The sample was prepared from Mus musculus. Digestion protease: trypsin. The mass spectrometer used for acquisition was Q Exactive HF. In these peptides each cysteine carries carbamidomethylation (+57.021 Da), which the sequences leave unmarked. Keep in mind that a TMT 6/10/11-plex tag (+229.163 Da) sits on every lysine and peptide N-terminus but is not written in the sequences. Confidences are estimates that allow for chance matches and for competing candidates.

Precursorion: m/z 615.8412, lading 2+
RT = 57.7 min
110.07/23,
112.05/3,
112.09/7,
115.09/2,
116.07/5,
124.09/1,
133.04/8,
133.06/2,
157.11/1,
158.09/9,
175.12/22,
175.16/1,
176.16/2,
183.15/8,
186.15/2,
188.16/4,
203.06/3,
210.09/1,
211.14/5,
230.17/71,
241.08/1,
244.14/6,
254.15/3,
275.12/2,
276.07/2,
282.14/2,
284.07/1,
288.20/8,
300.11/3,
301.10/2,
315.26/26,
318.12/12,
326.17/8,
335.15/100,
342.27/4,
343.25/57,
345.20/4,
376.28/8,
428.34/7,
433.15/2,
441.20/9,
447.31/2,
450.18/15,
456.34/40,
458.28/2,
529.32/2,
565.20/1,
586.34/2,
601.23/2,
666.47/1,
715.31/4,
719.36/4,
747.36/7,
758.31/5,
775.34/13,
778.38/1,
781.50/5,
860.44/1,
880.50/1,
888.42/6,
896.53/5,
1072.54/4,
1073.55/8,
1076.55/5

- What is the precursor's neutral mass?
  That works out to 1229.668 Da: (m/z − 1.00728) × 2.

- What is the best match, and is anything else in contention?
  - LLPLN(deam)DCR - 99%

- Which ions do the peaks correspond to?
    175.12 y1
  335.15 y2
  450.18 y3
  565.20 y4
  775.34 y6
  888.42 y7
  343.25 b1
  456.34 b2
  666.47 b4
  781.50 b5
  896.53 b6
  157.11 y1-H2O
  158.09 y1-NH3
  318.12 y2-NH3
  433.15 y3-NH3
  758.31 y6-NH3
  315.26 a1
  428.34 a2
  183.15 int(LP-CO)
  211.14 int(LP)
  276.07 int(DC)
  326.17 int(PLN(deam))
  441.20 int(PLN(deam)D)
  601.23 int(PLN(deam)DC)
  112.09 R-NH3 immonium
  133.04 C(cam) immonium
  230.17 cleaved tag

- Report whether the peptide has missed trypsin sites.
  None.

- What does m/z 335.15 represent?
  The ion y2 gives the peak at m/z 335.15; it corresponds to the last 2 residues (CR), charge 1+.

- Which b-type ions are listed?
  b1, b2, b4, b5 and b6.